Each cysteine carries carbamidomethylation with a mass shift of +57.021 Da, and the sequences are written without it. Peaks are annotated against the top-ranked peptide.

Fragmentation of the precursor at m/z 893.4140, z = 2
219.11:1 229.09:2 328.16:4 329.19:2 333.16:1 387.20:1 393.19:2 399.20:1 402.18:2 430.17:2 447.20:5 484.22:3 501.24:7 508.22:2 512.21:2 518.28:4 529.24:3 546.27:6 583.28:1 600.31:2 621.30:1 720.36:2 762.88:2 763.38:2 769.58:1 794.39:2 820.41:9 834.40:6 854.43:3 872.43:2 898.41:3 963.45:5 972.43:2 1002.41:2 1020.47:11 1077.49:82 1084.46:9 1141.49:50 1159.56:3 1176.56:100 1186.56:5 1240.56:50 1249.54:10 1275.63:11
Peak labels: 1176.56 is y11-CH4SO, 1077.49 is y10-CH4SO, 1141.49 is y10, 1240.56 is y11, 1020.47 is y9-CH4SO, 1275.63 is y12-CH4SO, 1084.46 is y9, 546.27 is b5, 963.45 is y8-CH4SO, 447.20 is b4, 328.16 is internal NNV, 529.24 is b5-NH3, 898.41 is y7, 393.19 is y3, 430.17 is b4-NH3, 720.36 is y6-CH4SO, 508.22 is y4, 329.19 is y3-CH4SO, 399.20 is internal ANNV, 333.16 is b3, 621.30 is y5, 219.11 is b2
Leading candidate: FANNVVGGENYIDM(ox)AR
Reliability: secure, 99%
Could also be: nothing close
Chemical formula: C76H116N22O26S
Calculated mass: 1784.8152 Da
Precursor error: -1.0 ppm
Matched intensity: 83%
Bond coverage: 10 of 15
Protein: Uncharacterized protein (PPAR00522_LOCUS12754, A0A6U0W3C2)
Order not fixed by the main ion series: F1-A2, G8-E9, N10-Y11, M14-R16

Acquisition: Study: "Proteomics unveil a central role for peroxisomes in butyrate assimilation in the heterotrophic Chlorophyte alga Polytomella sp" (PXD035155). The sample was sourced from Polytomella sp. SAG 198.80. The peptides come from proteins digested with trypsin. Spectra from Q Exactive HF.